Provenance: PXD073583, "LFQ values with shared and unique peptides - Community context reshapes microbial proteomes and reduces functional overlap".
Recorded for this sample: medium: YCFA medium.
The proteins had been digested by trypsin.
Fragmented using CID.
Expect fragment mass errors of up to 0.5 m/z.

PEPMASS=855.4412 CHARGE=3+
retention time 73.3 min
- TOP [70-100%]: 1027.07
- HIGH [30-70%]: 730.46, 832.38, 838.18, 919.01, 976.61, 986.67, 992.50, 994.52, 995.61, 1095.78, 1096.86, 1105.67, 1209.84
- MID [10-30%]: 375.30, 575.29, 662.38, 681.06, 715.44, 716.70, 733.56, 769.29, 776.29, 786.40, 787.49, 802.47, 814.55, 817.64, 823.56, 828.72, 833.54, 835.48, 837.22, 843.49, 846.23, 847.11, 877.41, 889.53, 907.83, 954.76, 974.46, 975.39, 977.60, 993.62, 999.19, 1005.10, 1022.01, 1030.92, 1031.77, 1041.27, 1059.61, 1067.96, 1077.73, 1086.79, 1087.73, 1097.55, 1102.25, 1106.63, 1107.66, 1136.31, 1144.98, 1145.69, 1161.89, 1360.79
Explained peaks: 375.30: y3 | 575.29: y5 or b6 | 662.38: y6 | 681.06: b15++ | 715.44: b8-H2O | 730.46: b16++ | 733.56: b8 | 776.29: y7 | 814.55: b9-H2O | 832.38: b9 | 833.54: b9 M+1 | 835.48: b18-H2O++ | 838.18: y16++ | 877.41: y8 | 889.53: b10 | 974.46: y9-H2O | 976.61: b11 | 977.60: b11 M+1 | 986.67: b21-H2O++ or y20-H2O++ | 992.50: y9 | 993.62: y9 M+1 | 995.61: y20++ or b21++ | 1030.92: b22++ | 1086.79: b23-H2O++ | 1095.78: b23++ | 1105.67: y10 or y22++ | 1136.31: b24-H2O++ | 1144.98: b24++ | 1209.84: b25++ | 1360.79: b15
Likeliest peptide: AAVLGYGTVGSGVVEVLDTNSAEVEK, firm
Modifications: none; Molecular formula: C111H182N28O41; Calculated monoisotopic mass: 2563.3017 Da; Bonds covered: 14 of 25; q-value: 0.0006; Protein match: Homoserine dehydrogenase (SAMN02745229_03844, A0A1M6F3M6); Residues: 4-29; Order not fixed by the main ion series: A1-T8, G12-E15, S21-A22